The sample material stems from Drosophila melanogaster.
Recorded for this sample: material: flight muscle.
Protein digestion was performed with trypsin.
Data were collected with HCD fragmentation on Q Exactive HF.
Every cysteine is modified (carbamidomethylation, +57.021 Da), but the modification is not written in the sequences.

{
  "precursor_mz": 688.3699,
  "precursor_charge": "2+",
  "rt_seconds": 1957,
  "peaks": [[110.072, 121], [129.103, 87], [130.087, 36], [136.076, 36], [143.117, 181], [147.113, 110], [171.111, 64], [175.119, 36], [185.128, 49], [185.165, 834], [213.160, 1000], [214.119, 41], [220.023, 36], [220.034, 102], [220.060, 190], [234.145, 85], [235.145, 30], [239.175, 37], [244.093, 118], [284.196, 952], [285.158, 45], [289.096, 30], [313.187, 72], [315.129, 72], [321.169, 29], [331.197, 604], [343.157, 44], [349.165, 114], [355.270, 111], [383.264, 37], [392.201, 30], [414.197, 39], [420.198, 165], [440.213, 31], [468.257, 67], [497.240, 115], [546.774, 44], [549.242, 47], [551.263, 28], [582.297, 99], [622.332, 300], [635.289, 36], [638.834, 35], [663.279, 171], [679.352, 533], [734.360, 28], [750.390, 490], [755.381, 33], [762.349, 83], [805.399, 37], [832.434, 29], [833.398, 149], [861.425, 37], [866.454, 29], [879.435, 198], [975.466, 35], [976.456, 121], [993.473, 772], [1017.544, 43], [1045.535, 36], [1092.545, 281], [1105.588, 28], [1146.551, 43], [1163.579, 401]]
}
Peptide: VLAVNEAGPGHPSK
Confidence: 99%
Calculated mass: 1374.7256 Da | Precursor mass error: -0.2 ppm | Explained intensity: 85% | Cleavages seen: 12 of 13 | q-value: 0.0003 | From protein: Bent, isoform F (bt, D1YSG0) | Protein positions: 6432-6445 | Organism: Drosophila melanogaster | Neutral mass: 1374.725 Da | Order not shown by the fragments: P9-G10
Ions assigned: 147.113 is y1; 234.145 is y2; 331.197 is y3; 468.257 is y4; 622.332 is y6; 679.352 is y7; 750.390 is y8; 879.435 is y9; 440.213 is y9^2+; 993.473 is y10; 497.240 is y10^2+; 1092.545 is y11; 546.774 is y11^2+; 1163.579 is y12; 582.297 is y12^2+; 638.834 is y13^2+; 213.160 is b2; 284.196 is b3; 383.264 is b4; 1045.535 is b11; 129.103 is y1-H2O; 130.087 is y1-NH3; 313.187 is y3-H2O; 861.425 is y9-H2O; 975.466 is y10-H2O; 976.456 is y10-NH3; 1146.551 is y12-NH3; 185.165 is a2; 355.270 is a4; 1017.544 is a11; 143.117 is int(AV-CO); 171.111 is int(AV); 185.128 is int(LA); 214.119 is int(VN); 244.093 is int(NE); 285.158 is int(AVN); 315.129 is int(NEA); 349.165 is int(GPGH); 414.197 is int(AVNE); 110.072 is immonium H